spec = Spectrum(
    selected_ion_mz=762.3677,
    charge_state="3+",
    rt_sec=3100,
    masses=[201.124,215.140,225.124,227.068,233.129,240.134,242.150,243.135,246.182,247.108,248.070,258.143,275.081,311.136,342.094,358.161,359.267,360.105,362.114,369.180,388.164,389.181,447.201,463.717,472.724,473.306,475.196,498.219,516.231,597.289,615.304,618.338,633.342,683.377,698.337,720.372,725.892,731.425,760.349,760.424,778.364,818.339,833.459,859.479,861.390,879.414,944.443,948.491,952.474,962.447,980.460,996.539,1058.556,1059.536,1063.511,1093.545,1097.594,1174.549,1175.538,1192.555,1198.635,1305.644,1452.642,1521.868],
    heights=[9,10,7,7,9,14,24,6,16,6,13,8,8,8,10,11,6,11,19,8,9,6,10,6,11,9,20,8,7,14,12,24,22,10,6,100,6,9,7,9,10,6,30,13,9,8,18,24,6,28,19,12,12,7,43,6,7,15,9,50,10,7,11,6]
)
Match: EKEEVYTTIEDDISC(+57.02)NIVK [75%]
Assignments: int IS 201.124; int TI 215.140; int IE-H2O 225.124; b2-H2O+ 240.134; int IE 243.135; y2+ 246.182; int SC(+57.02) 248.070; b2+ 258.143; int C(+57.02)N 275.081; int EDD-H2O 342.094; int EEV 358.161; y3+ 359.267; int EDD 360.105; int SC(+57.02)N 362.114; b3-H2O+ 369.180; int C(+57.02)NI 388.164; y4+ 473.306; int ISC(+57.02)N 475.196; b4-H2O+ 498.219; b4+ 516.231; b5-H2O+ 597.289; b5+ 615.304; y5+ 633.342; y6+ 720.372; b6-H2O+ 760.349; b6+ 778.364; y7+ 833.459; b7+ 879.414; y8+ 948.491; b8-H2O+ 962.447; b8+ 980.460; y9+ 1063.511; b9+ 1093.545; y10-H2O+ 1174.549; y10-NH3+ 1175.538; y10+ 1192.555; y11+ 1305.644; b12+ 1452.642

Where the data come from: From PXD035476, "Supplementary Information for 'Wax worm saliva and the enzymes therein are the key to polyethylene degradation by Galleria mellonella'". The sample analysed here came from Galleria mellonella. Enzyme: trypsin. The peptides were measured on Q Exactive HF.